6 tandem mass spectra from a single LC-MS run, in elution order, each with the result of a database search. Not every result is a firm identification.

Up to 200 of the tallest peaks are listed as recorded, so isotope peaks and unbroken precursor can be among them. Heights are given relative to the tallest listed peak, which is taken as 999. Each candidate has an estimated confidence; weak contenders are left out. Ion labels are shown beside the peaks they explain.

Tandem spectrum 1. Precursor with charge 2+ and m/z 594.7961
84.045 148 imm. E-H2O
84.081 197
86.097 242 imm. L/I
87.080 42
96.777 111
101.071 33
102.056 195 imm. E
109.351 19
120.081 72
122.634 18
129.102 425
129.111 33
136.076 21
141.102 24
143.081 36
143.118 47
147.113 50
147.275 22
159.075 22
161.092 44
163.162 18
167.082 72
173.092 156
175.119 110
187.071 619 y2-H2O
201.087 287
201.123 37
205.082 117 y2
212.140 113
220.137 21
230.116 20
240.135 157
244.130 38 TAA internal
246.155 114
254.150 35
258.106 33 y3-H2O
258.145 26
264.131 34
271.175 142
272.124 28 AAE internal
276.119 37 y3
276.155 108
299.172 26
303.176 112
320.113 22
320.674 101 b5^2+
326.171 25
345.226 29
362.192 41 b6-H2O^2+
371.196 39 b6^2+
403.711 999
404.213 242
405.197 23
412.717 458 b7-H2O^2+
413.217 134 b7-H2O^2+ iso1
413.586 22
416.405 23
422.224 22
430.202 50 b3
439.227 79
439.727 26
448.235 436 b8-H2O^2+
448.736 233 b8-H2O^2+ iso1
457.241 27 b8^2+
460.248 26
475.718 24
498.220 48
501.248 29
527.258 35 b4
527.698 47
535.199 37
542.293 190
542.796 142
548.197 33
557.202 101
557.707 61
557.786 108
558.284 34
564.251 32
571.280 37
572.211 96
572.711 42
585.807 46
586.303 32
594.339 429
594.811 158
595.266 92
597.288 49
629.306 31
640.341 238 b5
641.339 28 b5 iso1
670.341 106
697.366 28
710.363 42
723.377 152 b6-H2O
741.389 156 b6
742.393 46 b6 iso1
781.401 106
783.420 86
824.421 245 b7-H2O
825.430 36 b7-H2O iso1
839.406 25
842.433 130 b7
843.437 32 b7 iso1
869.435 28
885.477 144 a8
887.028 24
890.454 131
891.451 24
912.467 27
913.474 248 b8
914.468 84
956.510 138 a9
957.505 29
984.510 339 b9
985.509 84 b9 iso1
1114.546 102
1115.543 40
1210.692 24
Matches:
- (+57.02)-RSEPLTTAAEG (low)
- RSE(+57.02)PLTTAAEG (very low)
The doubt is over which residue is modified.
Precursor neutral mass: 1187.578 Da

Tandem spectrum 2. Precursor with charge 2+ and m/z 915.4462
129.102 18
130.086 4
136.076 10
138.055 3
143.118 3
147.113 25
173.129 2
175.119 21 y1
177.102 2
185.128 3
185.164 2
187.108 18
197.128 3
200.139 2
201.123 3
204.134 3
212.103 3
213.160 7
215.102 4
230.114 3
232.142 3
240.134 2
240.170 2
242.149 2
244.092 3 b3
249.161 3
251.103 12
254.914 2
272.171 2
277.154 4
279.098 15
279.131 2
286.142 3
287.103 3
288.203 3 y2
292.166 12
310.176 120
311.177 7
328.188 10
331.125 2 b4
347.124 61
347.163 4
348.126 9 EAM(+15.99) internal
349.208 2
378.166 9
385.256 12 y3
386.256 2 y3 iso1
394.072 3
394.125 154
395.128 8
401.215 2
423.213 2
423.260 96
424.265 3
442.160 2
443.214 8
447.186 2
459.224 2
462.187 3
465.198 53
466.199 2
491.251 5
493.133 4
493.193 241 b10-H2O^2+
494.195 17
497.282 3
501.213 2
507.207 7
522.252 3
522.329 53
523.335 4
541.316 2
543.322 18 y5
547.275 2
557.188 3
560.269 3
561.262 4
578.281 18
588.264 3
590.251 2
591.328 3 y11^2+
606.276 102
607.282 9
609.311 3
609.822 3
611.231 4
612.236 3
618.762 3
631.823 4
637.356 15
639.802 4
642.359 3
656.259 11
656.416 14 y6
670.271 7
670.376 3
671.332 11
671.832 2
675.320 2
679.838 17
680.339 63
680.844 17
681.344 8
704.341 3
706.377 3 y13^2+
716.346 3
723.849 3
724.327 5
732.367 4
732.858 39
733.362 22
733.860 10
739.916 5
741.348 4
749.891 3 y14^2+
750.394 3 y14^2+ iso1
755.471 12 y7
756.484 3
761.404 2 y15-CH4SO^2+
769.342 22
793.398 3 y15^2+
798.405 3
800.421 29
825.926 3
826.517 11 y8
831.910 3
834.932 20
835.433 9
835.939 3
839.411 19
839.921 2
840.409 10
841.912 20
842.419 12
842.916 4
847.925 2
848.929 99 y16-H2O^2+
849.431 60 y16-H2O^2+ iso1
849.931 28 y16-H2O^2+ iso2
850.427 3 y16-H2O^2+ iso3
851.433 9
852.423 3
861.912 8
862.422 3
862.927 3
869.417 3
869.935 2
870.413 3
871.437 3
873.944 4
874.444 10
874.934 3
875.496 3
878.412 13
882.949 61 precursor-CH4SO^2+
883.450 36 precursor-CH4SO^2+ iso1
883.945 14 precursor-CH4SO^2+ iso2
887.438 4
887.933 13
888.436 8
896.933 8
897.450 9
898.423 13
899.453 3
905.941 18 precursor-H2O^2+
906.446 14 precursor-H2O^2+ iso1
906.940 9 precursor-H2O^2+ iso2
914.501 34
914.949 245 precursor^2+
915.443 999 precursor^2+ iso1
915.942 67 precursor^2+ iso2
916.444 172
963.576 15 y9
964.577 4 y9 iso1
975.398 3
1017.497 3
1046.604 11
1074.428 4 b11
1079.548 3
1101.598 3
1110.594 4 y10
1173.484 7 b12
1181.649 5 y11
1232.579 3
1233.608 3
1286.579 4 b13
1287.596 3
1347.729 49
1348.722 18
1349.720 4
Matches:
- GGESSTEAM(+15.99)HAVLGTPLR selected as M+1 (very high)
Formula: C75H125N23O28S; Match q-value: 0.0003; Precursor neutral mass: 1828.878 Da (M+1 peak); Order not fixed by the main ion series: G1-E3, T6-E7, G14-T15

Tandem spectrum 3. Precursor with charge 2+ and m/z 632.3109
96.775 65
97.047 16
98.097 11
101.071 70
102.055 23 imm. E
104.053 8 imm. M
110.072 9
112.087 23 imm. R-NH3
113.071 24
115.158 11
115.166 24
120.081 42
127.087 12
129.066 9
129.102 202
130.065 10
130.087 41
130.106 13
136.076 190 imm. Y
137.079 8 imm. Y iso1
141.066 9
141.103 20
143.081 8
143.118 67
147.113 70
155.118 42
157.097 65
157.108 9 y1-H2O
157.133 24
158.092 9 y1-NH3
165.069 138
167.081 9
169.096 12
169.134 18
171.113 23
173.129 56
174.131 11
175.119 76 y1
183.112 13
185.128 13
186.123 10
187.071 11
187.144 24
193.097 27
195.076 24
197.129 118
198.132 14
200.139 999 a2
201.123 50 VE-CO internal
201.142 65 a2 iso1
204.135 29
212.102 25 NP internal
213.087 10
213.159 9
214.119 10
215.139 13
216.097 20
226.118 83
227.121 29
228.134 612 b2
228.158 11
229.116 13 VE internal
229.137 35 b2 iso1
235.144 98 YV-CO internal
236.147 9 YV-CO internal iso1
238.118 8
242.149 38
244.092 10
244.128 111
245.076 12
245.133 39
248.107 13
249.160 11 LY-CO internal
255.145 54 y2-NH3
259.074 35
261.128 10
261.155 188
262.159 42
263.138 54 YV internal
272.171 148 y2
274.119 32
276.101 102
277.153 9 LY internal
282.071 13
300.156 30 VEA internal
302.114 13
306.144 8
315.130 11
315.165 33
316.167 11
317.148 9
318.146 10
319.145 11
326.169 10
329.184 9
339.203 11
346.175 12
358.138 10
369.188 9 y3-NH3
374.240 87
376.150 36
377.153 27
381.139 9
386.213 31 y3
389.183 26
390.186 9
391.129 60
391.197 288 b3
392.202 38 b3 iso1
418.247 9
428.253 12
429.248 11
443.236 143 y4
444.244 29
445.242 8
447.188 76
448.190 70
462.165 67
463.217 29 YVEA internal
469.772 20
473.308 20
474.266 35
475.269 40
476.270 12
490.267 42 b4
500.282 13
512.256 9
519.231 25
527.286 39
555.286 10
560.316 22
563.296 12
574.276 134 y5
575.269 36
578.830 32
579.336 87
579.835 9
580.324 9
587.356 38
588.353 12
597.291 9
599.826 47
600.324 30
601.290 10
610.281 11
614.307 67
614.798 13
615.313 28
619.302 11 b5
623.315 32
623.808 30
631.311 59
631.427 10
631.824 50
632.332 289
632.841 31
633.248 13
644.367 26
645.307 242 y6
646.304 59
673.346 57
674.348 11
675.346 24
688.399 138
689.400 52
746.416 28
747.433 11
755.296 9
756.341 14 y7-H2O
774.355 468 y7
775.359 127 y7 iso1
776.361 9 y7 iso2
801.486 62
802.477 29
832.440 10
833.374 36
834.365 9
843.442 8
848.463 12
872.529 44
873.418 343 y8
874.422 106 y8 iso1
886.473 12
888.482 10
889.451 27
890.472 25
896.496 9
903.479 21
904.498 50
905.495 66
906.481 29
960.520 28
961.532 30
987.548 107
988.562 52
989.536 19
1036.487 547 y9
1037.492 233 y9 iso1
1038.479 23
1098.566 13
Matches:
- (+57.02)-GLYVEAMGNPR (moderate)
Precursor neutral mass: 1262.607 Da

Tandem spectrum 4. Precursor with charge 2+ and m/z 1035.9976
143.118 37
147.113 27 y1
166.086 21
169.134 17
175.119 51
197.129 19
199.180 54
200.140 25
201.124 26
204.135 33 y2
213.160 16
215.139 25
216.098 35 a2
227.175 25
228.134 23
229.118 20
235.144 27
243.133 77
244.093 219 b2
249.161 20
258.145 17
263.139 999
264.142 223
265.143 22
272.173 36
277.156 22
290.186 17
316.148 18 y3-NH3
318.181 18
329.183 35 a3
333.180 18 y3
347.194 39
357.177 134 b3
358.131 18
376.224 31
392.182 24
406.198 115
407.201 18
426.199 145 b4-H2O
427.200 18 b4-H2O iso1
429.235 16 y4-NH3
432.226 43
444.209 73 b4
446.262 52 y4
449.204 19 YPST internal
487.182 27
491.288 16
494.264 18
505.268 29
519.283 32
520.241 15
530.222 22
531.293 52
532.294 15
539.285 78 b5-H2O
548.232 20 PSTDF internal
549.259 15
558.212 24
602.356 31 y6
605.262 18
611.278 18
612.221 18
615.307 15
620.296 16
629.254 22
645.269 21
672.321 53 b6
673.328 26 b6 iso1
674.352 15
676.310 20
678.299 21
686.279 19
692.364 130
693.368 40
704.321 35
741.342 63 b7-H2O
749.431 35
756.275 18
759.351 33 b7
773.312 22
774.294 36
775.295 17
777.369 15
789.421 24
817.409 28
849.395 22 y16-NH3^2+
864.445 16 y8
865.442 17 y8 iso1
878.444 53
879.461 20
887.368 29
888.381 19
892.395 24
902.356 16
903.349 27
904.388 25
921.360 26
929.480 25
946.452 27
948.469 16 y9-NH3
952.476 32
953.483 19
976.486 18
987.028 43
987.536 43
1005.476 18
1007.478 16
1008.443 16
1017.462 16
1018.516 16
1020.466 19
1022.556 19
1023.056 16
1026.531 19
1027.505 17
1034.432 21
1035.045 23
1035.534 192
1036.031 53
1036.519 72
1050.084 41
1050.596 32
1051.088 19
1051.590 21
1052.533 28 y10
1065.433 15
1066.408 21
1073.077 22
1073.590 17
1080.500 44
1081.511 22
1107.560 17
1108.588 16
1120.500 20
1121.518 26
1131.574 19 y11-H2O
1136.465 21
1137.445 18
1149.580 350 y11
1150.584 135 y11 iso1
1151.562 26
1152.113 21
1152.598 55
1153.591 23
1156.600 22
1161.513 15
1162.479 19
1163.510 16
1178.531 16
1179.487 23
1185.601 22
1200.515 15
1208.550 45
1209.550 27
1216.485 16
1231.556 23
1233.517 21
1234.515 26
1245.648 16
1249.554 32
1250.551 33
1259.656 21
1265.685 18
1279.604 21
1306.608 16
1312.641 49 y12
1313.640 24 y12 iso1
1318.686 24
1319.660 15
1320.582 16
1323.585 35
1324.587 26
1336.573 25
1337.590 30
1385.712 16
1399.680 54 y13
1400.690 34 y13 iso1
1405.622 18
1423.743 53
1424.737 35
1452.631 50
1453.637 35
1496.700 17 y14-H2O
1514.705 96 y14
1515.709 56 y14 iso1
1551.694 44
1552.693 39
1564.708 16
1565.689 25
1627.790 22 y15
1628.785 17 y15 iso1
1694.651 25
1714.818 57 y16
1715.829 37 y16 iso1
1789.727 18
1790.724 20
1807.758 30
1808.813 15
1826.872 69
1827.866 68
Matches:
- (+57.02)-ADISIDSYPSTDFGVLEGK (moderate)
Precursor neutral mass: 2069.981 Da

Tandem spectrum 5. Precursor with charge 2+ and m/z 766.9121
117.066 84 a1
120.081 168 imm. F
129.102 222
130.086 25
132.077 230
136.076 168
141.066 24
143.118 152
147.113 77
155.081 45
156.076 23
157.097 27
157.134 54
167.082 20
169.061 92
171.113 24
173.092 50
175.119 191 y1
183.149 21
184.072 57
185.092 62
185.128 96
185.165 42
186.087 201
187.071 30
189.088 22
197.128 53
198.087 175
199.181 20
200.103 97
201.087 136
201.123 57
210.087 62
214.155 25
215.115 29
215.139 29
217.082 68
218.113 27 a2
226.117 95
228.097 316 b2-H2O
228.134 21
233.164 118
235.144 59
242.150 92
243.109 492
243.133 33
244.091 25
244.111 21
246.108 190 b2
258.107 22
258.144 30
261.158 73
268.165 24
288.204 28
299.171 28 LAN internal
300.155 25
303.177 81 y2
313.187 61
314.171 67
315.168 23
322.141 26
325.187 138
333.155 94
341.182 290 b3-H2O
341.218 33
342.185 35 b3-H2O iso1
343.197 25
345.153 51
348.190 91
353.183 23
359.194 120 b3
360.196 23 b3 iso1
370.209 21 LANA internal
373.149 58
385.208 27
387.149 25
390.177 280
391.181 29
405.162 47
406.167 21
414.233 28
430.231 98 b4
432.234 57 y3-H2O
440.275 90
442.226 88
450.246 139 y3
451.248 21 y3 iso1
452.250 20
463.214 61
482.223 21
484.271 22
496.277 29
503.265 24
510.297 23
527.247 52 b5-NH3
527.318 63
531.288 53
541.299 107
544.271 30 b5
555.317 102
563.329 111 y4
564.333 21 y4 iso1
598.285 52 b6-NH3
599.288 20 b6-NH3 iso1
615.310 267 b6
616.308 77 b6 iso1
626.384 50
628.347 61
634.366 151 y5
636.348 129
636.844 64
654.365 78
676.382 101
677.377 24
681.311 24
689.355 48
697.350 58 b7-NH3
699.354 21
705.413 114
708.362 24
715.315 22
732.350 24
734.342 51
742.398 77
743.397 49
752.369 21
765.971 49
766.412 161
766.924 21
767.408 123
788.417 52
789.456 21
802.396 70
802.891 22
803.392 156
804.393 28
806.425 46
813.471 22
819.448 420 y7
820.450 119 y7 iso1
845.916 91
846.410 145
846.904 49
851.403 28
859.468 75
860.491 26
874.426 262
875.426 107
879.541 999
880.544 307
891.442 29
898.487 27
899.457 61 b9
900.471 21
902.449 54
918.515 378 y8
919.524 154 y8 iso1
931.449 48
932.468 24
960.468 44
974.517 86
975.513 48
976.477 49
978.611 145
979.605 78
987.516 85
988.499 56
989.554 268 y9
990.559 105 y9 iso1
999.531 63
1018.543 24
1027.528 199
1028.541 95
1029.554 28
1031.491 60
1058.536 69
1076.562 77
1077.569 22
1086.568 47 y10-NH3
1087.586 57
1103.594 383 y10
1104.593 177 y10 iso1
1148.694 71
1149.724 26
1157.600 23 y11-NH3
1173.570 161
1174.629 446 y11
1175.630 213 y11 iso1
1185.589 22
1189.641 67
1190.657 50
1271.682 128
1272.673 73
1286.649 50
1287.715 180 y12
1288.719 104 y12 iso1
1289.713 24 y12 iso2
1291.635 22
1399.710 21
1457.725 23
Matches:
- (+57.02)-STLANAVNAALFQR (low)
Precursor neutral mass: 1531.810 Da

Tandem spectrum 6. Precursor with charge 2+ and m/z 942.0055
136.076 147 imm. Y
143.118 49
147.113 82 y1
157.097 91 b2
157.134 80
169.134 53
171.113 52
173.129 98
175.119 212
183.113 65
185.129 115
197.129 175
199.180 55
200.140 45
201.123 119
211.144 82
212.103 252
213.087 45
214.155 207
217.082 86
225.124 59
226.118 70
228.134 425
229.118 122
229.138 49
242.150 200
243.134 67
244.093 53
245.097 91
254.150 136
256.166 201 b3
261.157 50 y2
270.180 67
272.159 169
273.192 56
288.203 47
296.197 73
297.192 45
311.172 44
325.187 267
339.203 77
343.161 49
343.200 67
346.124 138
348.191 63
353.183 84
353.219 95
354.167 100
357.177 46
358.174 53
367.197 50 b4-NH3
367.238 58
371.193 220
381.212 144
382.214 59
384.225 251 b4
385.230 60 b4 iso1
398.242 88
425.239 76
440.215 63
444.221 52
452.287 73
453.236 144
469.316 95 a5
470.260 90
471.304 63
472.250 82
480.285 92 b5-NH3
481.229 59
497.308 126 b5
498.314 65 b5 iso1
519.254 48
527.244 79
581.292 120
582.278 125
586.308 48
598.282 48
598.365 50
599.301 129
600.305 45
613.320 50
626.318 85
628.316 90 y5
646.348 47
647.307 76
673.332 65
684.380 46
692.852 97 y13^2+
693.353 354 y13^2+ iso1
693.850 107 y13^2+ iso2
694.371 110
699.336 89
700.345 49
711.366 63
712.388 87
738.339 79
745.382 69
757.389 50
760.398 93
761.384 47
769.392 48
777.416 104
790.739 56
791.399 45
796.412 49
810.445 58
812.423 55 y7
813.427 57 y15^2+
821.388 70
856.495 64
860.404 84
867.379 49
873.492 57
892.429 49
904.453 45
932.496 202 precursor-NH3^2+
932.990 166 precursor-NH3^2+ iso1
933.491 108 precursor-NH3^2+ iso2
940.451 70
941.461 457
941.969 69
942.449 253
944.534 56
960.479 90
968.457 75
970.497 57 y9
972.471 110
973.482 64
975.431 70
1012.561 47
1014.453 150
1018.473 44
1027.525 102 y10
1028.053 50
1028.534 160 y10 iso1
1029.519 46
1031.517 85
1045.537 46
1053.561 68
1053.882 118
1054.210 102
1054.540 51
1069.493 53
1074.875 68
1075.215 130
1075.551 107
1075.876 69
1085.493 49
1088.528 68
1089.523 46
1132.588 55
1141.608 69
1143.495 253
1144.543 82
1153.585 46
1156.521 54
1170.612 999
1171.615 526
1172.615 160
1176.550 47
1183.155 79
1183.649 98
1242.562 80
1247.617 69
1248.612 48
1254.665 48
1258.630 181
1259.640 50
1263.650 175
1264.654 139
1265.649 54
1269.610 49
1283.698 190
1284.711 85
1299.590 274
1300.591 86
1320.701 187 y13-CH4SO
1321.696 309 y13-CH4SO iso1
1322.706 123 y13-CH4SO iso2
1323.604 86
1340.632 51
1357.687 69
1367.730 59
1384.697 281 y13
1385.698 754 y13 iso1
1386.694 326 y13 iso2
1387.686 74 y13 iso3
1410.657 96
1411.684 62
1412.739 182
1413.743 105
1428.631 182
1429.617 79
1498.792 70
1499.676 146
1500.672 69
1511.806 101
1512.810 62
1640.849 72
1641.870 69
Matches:
- GVVQIPM(+15.99)IGGTIAFGYNK selected as M+2 (moderate)
Precursor neutral mass: 1881.996 Da (M+2 peak)

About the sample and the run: Sample details: organism: Synechococcus; treatment: cyanophage infection. Proteins were digested with trypsin. Acquired on Q Exactive with HCD.